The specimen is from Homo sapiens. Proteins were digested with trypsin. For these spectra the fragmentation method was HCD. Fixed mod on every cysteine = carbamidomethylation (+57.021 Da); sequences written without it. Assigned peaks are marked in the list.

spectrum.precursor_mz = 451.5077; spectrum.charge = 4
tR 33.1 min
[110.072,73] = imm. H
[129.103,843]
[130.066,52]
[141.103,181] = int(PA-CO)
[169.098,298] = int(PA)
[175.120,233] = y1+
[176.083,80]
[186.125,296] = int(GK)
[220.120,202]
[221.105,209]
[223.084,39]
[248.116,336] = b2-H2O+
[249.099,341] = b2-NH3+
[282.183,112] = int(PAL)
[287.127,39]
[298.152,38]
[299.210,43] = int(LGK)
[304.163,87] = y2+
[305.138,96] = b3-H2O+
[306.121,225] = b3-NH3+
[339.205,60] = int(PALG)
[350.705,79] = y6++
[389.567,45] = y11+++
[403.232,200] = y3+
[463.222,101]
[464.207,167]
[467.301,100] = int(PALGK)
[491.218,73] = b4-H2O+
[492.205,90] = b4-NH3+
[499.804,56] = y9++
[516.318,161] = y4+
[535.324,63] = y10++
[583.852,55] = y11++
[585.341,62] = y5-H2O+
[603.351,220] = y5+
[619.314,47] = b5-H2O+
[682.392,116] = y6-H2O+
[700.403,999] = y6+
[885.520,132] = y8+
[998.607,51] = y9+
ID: QHGWKPALGKPSLVER, probability 0.99
Monoisotopic mass: 1801.9951 Da; Source protein: Chorion-specific transcription factor GCMb (GCM2, O75603); Position in protein: 330-345; Precursor neutral mass: 1802.002 Da